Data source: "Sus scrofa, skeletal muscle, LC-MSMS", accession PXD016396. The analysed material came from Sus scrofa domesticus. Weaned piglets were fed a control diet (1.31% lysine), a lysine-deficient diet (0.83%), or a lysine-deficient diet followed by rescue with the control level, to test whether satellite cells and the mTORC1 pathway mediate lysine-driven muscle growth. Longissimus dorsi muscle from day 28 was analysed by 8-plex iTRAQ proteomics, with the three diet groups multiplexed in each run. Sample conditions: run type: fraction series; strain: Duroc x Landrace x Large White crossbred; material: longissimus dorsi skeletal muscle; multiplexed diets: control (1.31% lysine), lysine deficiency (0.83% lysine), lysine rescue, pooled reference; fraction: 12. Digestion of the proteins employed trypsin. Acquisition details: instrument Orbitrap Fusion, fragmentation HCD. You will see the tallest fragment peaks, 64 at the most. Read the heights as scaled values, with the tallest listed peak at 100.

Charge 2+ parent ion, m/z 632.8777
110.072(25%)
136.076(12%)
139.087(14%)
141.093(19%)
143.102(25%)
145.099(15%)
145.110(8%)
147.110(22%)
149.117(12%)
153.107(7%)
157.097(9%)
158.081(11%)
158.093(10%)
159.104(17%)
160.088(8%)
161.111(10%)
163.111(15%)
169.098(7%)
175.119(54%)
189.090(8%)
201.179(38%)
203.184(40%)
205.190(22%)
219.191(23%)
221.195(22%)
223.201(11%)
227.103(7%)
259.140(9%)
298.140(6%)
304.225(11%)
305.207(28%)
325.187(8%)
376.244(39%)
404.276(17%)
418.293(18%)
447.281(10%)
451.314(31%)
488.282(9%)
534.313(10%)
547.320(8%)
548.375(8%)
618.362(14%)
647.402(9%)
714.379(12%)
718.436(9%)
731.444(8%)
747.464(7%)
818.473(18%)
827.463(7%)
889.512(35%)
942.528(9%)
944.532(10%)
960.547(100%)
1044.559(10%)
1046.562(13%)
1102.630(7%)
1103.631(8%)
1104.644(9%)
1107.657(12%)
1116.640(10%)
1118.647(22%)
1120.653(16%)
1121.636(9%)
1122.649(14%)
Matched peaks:
y1-NH3 158.093
y1 175.119
y2-NH3 259.140
b1 376.244
b2 447.281
b3 534.313
y5 547.320
y6 618.362
b4 647.402
b5 718.436
y7 731.444
y8 818.473
y9 889.512
First choice: (+304.21)-AASLAASLTR
Assignment confidence: 0.99
Molecular formula: C47[13C]7H97N16[15N]O17 | Share of listed intensity explained: 22% | Backbone bonds with an ion: 6 of 9 | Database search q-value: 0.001 | From protein: Sad1 and UNC84 domain containing 2 (SUN2, A0A0B8RT38) | Species: Sus scrofa | Order not shown by the fragments: A6-T9